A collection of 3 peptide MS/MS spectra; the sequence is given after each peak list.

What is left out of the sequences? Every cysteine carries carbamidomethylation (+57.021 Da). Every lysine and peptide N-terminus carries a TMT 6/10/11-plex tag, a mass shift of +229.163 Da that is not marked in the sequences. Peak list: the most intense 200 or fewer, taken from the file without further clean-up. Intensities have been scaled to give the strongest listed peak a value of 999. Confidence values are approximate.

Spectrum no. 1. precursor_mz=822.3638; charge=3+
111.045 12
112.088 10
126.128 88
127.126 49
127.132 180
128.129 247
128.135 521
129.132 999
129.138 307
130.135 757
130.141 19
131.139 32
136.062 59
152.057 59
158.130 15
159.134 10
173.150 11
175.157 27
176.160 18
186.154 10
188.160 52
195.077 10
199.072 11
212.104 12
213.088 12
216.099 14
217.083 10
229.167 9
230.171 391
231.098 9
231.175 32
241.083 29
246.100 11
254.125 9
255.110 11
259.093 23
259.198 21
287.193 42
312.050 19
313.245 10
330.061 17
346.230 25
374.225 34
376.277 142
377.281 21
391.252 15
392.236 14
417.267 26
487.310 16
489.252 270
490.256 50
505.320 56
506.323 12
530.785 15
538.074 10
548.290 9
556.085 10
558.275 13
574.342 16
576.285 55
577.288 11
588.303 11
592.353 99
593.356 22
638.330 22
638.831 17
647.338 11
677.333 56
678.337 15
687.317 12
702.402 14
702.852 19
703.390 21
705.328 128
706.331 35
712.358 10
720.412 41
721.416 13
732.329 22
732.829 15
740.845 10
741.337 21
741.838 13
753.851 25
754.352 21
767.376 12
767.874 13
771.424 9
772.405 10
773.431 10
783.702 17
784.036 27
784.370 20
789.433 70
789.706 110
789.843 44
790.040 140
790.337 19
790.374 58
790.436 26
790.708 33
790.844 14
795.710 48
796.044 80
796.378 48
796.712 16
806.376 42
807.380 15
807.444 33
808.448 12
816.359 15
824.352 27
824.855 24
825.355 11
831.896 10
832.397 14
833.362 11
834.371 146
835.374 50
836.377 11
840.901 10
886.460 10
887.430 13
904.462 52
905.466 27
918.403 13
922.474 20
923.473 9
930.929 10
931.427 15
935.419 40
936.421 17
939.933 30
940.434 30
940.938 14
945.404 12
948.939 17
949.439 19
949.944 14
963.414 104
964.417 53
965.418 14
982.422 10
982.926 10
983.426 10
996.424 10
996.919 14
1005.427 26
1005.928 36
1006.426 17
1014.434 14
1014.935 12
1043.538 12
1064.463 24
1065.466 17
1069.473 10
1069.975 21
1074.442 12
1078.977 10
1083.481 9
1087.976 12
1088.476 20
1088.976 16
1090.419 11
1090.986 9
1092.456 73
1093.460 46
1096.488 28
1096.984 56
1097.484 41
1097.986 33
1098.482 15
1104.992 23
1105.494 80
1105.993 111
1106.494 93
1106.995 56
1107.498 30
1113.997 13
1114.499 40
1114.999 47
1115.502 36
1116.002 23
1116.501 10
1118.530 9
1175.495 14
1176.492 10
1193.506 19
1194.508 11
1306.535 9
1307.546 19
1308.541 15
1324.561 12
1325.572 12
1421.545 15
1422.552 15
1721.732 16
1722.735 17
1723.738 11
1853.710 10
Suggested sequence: GSDSEEEETNRDS(ph)QSEK
Probability correct: 98%
Runners-up: none
Matched intensity: 75%; Cleavages seen: 16 of 16; Species: Mus musculus; Precursor neutral mass: 2464.070 Da
Explained peaks:
y1+	376.28
y2+	505.32
y3+	592.35
y4+	720.41
y9++	687.32
y11++	816.36
y13++	945.40
b1+	287.19
b2+	374.23
b3+	489.25
b4+	576.29
b5+	705.33
b6+	834.37
b7+	963.41
b8+	1092.46
b9+	1193.51
b10+	1307.55
b11++	732.33
b12++	789.84
y2-H2O+	487.31
y3-H2O+	574.34
y4-H2O+	702.40
y4-NH3+	703.39
y5-H3PO4+	789.43
y6-H3PO4+	904.46
y7-H3PO4++	530.79
y9-H3PO4++	638.33
y10-H3PO4++	702.85
y11-H3PO4++	767.38
y12-H3PO4++	831.90
y14-H3PO4++	939.93
b4-H2O+	558.28
b8-H2O+	1074.44
b9-H2O+	1175.50
b13-H3PO4++	824.35
b16-H3PO4++	996.42
a1+	259.20
a2+	346.23
a4+	548.29
a5+	677.33
a6+	806.38
a7+	935.42
a8+	1064.46
precursor-H3PO4+++	789.71
int(SE-H2O)	199.07
int(ET-H2O)	213.09
int(TN)	216.10
int(SE)	217.08
int(ET)	231.10
int(EE-H2O)	241.08
int(EE)	259.09
imm R-NH3	112.09
whole tag	230.17
reporter ion	126.13
reporter ion	127.13
reporter ion	127.13
reporter ion	128.13
reporter ion	128.14
reporter ion	129.13
reporter ion	129.14
reporter ion	130.14
reporter ion	130.14
reporter ion	131.14
whole tag M+1	231.18
y1+ M+1	377.28
b3+ M+1	490.26
y2+ M+1	506.32
b4+ M+1	577.29
y3+ M+1	593.36
y9-H3PO4++ M+1	638.83
a5+ M+1	678.34
b5+ M+1	706.33
y4+ M+1	721.42
b11++ M+1	732.83
y11-H3PO4++ M+1	767.87
precursor-H3PO4+++ M+1	790.04
b12++ M+1	790.34
precursor-H3PO4+++ M+2	790.37
precursor-H3PO4+++ M+3	790.71
a6+ M+1	807.38
b13-H3PO4++ M+1	824.86
b13-H3PO4++ M+2	825.36
y12-H3PO4++ M+1	832.40
b6+ M+1	835.37
b6+ M+2	836.38
y6-H3PO4+ M+1	905.47
a7+ M+1	936.42
y14-H3PO4++ M+1	940.43
y14-H3PO4++ M+2	940.94
b7+ M+1	964.42
b7+ M+2	965.42
b16-H3PO4++ M+1	996.92
a8+ M+1	1065.47
b8+ M+1	1093.46
b9-H2O+ M+1	1176.49
b9+ M+1	1194.51
b10+ M+1	1308.54

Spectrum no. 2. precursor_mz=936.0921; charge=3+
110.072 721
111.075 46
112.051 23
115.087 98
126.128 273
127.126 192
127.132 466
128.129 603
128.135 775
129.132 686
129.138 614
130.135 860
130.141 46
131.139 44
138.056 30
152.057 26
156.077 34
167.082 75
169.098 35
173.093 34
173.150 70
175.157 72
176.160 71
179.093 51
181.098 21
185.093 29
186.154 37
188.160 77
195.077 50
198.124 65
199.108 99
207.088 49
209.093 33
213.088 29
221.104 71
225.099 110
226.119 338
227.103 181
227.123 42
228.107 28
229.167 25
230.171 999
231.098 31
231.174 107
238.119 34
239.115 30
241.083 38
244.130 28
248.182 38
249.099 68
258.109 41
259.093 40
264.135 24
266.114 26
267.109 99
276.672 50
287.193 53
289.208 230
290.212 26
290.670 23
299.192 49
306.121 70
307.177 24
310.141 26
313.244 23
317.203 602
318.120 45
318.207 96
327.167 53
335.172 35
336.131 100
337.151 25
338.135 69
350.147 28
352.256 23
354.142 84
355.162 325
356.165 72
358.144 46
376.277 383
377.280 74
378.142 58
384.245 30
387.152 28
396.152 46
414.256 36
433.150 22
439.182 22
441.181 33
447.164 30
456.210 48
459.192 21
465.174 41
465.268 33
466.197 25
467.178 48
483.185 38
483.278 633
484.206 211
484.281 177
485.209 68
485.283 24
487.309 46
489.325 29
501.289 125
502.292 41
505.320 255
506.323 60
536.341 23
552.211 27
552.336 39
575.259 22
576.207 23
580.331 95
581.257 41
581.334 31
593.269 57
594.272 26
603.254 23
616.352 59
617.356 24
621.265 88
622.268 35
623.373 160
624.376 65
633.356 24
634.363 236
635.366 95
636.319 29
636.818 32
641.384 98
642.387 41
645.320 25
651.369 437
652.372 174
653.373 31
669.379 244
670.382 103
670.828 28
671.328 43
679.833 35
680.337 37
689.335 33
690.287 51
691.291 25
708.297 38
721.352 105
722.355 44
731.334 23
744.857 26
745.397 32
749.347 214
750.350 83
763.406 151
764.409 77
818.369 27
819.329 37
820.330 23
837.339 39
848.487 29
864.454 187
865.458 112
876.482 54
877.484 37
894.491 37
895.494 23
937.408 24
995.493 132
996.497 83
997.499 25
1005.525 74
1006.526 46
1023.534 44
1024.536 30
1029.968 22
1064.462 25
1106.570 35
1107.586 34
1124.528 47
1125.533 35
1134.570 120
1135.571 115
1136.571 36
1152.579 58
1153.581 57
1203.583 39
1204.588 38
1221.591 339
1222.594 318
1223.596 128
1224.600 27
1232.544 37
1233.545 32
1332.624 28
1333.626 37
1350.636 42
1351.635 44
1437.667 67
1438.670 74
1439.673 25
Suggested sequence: SPS(ph)PAPQEEHSEPEMTEEEK
Probability correct: 95%
Runners-up: none
Matched intensity: 81%; Cleavages seen: 15 of 19; Species: Mus musculus; Precursor neutral mass: 2805.254 Da
Explained peaks:
y1+	376.28
y2+	505.32
y3+	634.36
y4+	763.41
y5+	864.45
y6+	995.49
y7+	1124.53
y8+	1221.59
y9+	1350.64
y10+	1437.67
b1+	317.20
b2+	414.26
b3+	581.26
b5+	749.35
b9+	1232.54
y2-H2O+	487.31
y3-H2O+	616.35
y4-H2O+	745.40
y8-H2O+	1203.58
y9-H2O+	1332.62
b3-H3PO4+	483.28
b4-H3PO4+	580.33
b5-H3PO4+	651.37
b5-H2O+	731.33
b7-H3PO4+	876.48
b8-H3PO4+	1005.53
b9-H3PO4+	1134.57
b10-H3PO4++	636.32
b11-H3PO4++	679.83
a1+	289.21
a5+	721.35
int(PA)	169.10
int(PQ-CO)	198.12
int(EP-CO)	199.11
int(HS-H2O)	207.09
int(EP-H2O)	209.09
int(TE-H2O)	213.09
int(HS)	225.10
int(PQ)	226.12
int(EP)	227.10
int(TE)	231.10
int(EH-CO)	239.12
int(EE-H2O)	241.08
int(EH-H2O)	249.10
int(QE)	258.11
int(EE)	259.09
int(EH)	267.11
int(EHS-H2O)	336.13
int(PQE-H2O)	337.15
int(EHS)	354.14
int(PQE)	355.16
int(PEM)	358.14
int(EEH-H2O)	378.14
int(QEE)	387.15
int(EEH)	396.15
int(PS(ph)PA)	433.15
int(PEMT)	459.19
int(EEHS)	483.19
int(PQEE)	484.21
int(PQEEH)	621.27
int(PQEEHS)	708.30
imm H	110.07
whole tag	230.17
reporter ion	126.13
reporter ion	127.13
reporter ion	127.13
reporter ion	128.13
reporter ion	128.14
reporter ion	129.13
reporter ion	129.14
reporter ion	130.14
reporter ion	130.14
reporter ion	131.14
imm H M+1	111.08
int(PQ) M+1	227.12
int(EP) M+1	228.11
whole tag M+1	231.17
a1+ M+1	290.21
b1+ M+1	318.21
int(PQE) M+1	356.17
y1+ M+1	377.28
b3-H3PO4+ M+1	484.28
int(PQEE) M+1	485.21
b3-H3PO4+ M+2	485.28
y2+ M+1	506.32
b4-H3PO4+ M+1	581.33
y3-H2O+ M+1	617.36
int(PQEEH) M+1	622.27
y3+ M+1	635.37
b10-H3PO4++ M+1	636.82
b5-H3PO4+ M+1	652.37
b5-H3PO4+ M+2	653.37
b11-H3PO4++ M+1	680.34
a5+ M+1	722.36
b5+ M+1	750.35
y4+ M+1	764.41
y5+ M+1	865.46
b7-H3PO4+ M+1	877.48
y6+ M+1	996.50
y6+ M+2	997.50
b8-H3PO4+ M+1	1006.53
y7+ M+1	1125.53
b9-H3PO4+ M+1	1135.57
b9-H3PO4+ M+2	1136.57
y8-H2O+ M+1	1204.59
y8+ M+1	1222.59
y8+ M+2	1223.60
y8+ M+3	1224.60
b9+ M+1	1233.55
y9-H2O+ M+1	1333.63
y9+ M+1	1351.64
y10+ M+1	1438.67
y10+ M+2	1439.67

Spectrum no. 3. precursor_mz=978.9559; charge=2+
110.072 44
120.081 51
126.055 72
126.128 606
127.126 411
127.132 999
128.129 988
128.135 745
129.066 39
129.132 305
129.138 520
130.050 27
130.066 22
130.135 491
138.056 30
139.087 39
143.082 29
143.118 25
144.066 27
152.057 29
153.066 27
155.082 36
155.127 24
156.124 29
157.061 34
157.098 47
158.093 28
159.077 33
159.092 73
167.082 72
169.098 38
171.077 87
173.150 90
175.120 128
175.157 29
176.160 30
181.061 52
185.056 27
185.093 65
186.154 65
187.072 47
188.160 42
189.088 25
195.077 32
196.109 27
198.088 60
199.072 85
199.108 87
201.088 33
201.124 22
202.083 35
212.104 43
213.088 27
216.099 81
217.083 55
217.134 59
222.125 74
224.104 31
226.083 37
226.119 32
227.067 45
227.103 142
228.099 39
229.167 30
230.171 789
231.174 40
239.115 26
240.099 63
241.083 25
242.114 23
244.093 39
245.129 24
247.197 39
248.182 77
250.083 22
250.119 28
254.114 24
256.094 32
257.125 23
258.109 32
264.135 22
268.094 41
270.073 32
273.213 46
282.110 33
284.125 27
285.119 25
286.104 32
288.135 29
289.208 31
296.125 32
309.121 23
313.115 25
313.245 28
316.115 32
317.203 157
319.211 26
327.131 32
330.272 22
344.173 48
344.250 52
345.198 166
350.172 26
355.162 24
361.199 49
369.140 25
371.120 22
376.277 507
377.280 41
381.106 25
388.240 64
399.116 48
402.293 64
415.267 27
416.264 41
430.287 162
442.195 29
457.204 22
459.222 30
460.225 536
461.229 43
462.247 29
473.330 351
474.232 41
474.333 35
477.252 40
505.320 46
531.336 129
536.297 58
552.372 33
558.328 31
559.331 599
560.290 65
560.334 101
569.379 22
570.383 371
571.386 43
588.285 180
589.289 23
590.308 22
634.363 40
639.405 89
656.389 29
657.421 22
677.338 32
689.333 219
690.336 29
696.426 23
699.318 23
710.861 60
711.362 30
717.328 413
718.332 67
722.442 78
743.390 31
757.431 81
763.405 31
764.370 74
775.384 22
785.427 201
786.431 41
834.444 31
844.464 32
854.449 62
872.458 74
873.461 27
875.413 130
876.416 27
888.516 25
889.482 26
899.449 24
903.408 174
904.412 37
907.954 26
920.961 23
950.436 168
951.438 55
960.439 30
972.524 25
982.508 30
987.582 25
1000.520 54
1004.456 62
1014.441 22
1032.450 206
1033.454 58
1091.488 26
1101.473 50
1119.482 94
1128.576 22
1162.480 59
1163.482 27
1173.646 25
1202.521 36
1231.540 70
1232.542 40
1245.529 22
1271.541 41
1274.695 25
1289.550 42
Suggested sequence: DDQEWESTS(ph)PPK
Probability correct: 90%
Runners-up: none
Matched intensity: 59%; Cleavages seen: 10 of 11; Species: Mus musculus; Precursor neutral mass: 1955.897 Da
Explained peaks:
y1+	376.28
y2+	473.33
y3+	570.38
b1+	345.20
b2+	460.23
b3+	588.29
b4+	717.33
b5+	903.41
b6+	1032.45
b7+	1119.48
y3-H2O+	552.37
y4-H3PO4+	639.41
b4-H2O+	699.32
b6-H2O+	1014.44
b7-H2O+	1101.47
b8-H2O+	1202.52
b9-H3PO4+	1289.55
a1+	317.20
a3+	560.29
a4+	689.33
a5+	875.41
a6+	1004.46
a7+	1091.49
imm W	159.09
whole tag	230.17
reporter ion	126.13
reporter ion	127.13
reporter ion	127.13
reporter ion	128.13
reporter ion	128.14
reporter ion	129.13
reporter ion	129.14
reporter ion	130.14
whole tag M+1	231.17
y1+ M+1	377.28
b2+ M+1	461.23
y2+ M+1	474.33
y3+ M+1	571.39
b3+ M+1	589.29
a4+ M+1	690.34
b4+ M+1	718.33
a5+ M+1	876.42
b5+ M+1	904.41
b6+ M+1	1033.45

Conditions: The material is from Mus musculus.